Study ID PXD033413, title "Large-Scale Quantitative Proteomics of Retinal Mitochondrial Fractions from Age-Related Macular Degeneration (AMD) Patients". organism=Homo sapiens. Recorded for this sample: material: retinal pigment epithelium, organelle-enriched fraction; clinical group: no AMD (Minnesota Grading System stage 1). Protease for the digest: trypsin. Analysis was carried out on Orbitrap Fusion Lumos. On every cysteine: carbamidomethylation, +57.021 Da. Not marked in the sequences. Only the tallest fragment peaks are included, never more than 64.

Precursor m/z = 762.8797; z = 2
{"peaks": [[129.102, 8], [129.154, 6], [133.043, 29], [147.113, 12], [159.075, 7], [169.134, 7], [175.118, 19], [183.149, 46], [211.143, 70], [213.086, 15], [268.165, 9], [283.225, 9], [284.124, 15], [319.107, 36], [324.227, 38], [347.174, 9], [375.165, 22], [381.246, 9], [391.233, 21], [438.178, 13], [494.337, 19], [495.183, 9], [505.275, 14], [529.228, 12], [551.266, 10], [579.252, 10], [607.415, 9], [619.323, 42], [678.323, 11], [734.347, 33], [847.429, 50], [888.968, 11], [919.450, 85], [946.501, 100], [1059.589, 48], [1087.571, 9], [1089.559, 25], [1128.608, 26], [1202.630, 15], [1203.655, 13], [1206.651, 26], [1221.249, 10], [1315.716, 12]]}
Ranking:
* TGCFIVIDAMLER - almost certain
Formula: C66H109N17O20S2
Calculated monoisotopic mass: 1523.7476 Da
Error: -1.8 ppm
Share of listed intensity explained: 42%
Cleavages seen: 8 of 12
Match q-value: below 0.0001
Observed mass: 1523.745 Da
Annotated peaks:
imm(C(cam)): 133.043
b2: 159.075
y1: 175.118
b3: 319.107
a5: 551.266
b5: 579.252
y5: 619.323
b6: 678.323
y6: 734.347
y7: 847.429
y8: 946.501
y9: 1059.589
y10: 1206.651